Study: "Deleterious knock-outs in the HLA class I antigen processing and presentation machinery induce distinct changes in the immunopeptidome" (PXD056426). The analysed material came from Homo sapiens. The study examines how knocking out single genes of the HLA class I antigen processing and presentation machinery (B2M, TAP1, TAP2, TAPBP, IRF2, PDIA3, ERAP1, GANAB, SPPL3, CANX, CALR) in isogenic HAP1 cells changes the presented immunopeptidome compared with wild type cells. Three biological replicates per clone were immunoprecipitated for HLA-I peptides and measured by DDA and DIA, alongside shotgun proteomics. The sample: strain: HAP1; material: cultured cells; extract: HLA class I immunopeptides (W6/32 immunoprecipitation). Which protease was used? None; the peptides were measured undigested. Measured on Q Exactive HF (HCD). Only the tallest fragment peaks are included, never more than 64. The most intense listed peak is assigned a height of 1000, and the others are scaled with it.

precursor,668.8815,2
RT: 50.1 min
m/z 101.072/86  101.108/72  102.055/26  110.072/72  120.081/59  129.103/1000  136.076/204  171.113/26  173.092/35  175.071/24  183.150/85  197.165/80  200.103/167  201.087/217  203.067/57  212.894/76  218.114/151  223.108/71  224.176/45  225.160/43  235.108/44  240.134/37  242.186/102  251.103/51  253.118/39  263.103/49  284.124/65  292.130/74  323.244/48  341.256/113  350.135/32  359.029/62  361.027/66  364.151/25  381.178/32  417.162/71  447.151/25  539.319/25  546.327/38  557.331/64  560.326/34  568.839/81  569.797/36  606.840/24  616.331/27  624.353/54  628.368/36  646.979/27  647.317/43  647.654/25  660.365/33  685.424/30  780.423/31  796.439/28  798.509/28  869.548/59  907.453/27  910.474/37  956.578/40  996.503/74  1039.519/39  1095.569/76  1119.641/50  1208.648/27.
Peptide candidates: {"KLVSEKLASYQA": "99%"}
Modified residues: none
Precursor mass error: +6.5 ppm
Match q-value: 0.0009
Source protein: Myc proto-oncogene protein (MYC, P01106)
Position in protein: 158-169
Organism: Homo sapiens
Neutral mass: 1335.748 Da
Stretches of unproven order: S4-E5
Peak labels:
- 101.072: imm Q
- 101.108: a1
- 102.055: imm E
- 136.076: imm Y
- 200.103: y2-H2O
- 201.087: y2-NH3
- 218.114: y2
- 224.176: b2-H2O
- 225.160: b2-NH3
- 242.186: b2
- 323.244: b3-H2O
- 341.256: b3
- 364.151: y3-NH3
- 381.178: y3
- 539.319: b5-H2O
- 557.331: b5
- 560.326: b10²⁺
- 624.353: b11²⁺
- 660.365: precursor-NH3²⁺
- 685.424: b6
- 780.423: y7
- 798.509: b7
- 869.548: b8
- 956.578: b9
- 996.503: y9
- 1095.569: y10
- 1119.641: b10
- 1208.648: y11